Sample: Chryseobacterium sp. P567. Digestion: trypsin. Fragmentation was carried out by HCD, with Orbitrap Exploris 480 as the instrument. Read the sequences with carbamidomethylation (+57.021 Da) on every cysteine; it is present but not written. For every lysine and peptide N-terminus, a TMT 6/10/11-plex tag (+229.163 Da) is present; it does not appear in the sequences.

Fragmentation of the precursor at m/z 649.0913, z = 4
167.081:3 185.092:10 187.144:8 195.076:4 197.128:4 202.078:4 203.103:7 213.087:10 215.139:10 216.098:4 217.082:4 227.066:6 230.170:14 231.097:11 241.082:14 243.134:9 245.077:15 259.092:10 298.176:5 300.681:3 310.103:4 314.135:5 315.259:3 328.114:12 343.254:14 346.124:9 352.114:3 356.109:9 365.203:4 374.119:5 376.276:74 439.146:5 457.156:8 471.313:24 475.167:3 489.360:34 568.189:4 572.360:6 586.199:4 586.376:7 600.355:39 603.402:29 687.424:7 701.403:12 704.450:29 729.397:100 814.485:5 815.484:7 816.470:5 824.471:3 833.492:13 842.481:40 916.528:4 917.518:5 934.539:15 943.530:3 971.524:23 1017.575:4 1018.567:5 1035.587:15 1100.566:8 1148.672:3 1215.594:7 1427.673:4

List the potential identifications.
1. LQEELEEDETLTTETNLK (high)

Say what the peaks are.
185.092 -> int. TT-H2O; 187.144 -> int. TL-CO; 197.128 -> int. TL-H2O; 203.103 -> int. TT; 213.087 -> int. ET-H2O; 215.139 -> int. TL; 216.098 -> int. TN; 217.082 -> int. ED-CO; 227.066 -> int. ED-H2O; 230.170 -> tag ion; 231.097 -> int. ET; 241.082 -> int. EE-H2O; 243.134 -> int. EL; 245.077 -> int. ED; 259.092 -> int. EE; 315.259 -> a1+; 328.114 -> int. DET-H2O; 343.254 -> b1+; 346.124 -> int. DET; 356.109 -> int. EED-H2O; 374.119 -> int. EED; 376.276 -> y1+; 471.313 -> b2+; 475.167 -> int. EDET; 489.360 -> y2+; 572.360 -> a3+; 586.376 -> y3-NH3+; 600.355 -> b3+; 603.402 -> y3+; 687.424 -> y4-NH3+; 701.403 -> a4+; 704.450 -> y4+; 729.397 -> b4+; 814.485 -> a5+; 815.484 -> y5-H2O+; 816.470 -> y5-NH3+; 824.471 -> b5-H2O+; 833.492 -> y5+; 842.481 -> b5+; 916.528 -> y6-H2O+; 917.518 -> y6-NH3+; 934.539 -> y6+; 943.530 -> a6+; 971.524 -> b6+; 1017.575 -> y7-H2O+; 1018.567 -> y7-NH3+; 1035.587 -> y7+; 1100.566 -> b7+; 1148.672 -> y8+; 1215.594 -> b8+; 1427.673 -> b10-H2O+

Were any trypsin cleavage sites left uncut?
Count: 0.